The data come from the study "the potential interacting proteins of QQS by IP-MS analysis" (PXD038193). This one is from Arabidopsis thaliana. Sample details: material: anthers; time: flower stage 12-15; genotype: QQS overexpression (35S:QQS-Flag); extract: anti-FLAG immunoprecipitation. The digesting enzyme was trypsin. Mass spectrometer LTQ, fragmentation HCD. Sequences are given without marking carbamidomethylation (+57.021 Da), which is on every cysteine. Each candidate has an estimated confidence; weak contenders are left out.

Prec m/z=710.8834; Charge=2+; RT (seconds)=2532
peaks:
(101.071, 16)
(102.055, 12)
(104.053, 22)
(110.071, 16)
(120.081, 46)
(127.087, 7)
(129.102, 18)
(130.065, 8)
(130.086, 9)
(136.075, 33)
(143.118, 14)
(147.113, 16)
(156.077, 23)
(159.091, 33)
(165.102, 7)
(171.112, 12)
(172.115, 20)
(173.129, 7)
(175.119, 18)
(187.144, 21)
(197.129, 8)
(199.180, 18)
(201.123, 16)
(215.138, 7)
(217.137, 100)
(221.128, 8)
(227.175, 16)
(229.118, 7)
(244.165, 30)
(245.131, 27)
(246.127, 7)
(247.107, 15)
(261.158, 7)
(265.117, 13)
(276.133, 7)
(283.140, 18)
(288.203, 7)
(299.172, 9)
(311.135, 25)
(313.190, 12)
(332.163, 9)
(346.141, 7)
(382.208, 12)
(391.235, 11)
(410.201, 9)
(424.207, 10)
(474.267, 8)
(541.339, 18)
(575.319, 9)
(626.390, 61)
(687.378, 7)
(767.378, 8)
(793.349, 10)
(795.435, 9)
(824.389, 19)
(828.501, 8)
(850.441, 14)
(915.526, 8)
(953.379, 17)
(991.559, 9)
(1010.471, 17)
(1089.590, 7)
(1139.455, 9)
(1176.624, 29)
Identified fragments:
147.113  y1
244.165  y2
391.235  y3
828.501  y8
915.526  y9
1089.590  y11
1176.624  y12
245.131  b2
332.163  b3
129.102  y1-H2O
130.086  y1-NH3
217.137  a2
104.053  M immonium
120.081  F immonium
Assignment: MISSSSGPGLLFPK
ID confidence: 90%
Chemical formula: C64H105N15O19S
Calculated monoisotopic mass: 1419.7432 Da
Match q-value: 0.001
Observed mass: 1419.752 Da
Cleavage: one end was not made by the enzyme